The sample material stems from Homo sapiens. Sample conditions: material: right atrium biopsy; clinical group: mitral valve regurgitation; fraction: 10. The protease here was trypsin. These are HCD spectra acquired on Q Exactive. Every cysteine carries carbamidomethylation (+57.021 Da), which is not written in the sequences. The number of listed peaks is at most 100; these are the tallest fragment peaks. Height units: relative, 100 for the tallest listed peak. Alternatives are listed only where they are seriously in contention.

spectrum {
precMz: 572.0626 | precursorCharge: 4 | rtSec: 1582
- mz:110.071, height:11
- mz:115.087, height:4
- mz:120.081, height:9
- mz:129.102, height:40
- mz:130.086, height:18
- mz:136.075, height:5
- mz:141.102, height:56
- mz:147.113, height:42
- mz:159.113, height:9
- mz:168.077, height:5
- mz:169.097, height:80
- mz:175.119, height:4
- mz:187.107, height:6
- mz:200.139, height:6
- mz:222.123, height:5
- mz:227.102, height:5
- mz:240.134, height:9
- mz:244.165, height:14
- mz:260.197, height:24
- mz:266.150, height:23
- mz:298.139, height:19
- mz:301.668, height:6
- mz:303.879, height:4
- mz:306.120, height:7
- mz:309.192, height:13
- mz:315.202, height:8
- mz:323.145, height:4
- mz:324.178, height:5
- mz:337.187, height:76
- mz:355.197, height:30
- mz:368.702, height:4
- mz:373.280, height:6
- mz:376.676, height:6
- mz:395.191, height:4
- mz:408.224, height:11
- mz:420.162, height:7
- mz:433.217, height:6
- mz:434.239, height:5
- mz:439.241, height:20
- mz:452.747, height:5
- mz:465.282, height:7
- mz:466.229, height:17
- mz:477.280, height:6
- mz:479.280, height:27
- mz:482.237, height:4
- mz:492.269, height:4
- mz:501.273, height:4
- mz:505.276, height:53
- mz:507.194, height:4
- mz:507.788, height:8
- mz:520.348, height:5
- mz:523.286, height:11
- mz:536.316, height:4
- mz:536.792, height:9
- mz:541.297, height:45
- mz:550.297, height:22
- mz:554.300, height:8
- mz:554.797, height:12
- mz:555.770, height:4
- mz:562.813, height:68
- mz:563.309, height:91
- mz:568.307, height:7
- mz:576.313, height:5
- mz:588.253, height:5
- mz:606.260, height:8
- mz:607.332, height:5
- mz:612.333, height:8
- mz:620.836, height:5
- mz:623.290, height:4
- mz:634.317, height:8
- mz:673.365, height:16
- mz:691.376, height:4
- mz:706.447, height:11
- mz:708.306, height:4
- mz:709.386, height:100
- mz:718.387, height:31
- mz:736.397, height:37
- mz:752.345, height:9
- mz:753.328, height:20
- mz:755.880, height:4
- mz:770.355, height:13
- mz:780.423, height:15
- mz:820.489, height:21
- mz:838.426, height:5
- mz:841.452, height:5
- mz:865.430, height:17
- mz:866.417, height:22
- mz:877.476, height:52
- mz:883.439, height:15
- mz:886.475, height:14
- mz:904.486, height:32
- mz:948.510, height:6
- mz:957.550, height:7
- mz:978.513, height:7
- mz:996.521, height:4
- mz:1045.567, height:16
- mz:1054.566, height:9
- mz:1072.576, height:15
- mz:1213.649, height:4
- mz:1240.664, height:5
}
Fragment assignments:
129.102: y1-H2O
130.086: y1-NH3
147.113: y1
240.134: b5-H2O^2+
244.165: y2
266.150: int PAP
298.139: int APE
315.202: y3
324.178: b7-H2O^2+
337.187: int PAPA
355.197: y7^2+
368.702: b8^2+
395.191: int PAPE
408.224: b9-H2O^2+
434.239: int PAPAP
439.241: y9^2+
452.747: b10^2+
466.229: int PAPEA
492.269: b11-H2O^2+
501.273: b11^2+
505.276: int PAPAPA
523.286: y11^2+
536.792: b12^2+
541.297: y5
550.297: b6-H2O
568.307: b6
576.313: b13-H2O^2+
607.332: y13^2+
612.333: y6
620.836: b14^2+
691.376: y15^2+
709.386: y7
718.387: b8-H2O
736.397: b8
780.423: y8
877.476: y9
886.475: b10-H2O
904.486: b10
948.510: y10
1045.567: y11
1054.566: b12-H2O
1072.576: b12
1213.649: y13
1240.664: b14
Assignment: EAAKPAPAPAPAPAPAPAPAPEAPK (firm)
PTMs: none
Error: -0.1 ppm
Share of listed intensity explained: 54%
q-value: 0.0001
Protein match: Myosin light chain 4 (MYL4, P12829)
Observed mass: 2284.221 Da
Residues whose order the peaks leave open: E1-A6, P7-A8, P9-A10, P13-A14, P21-E22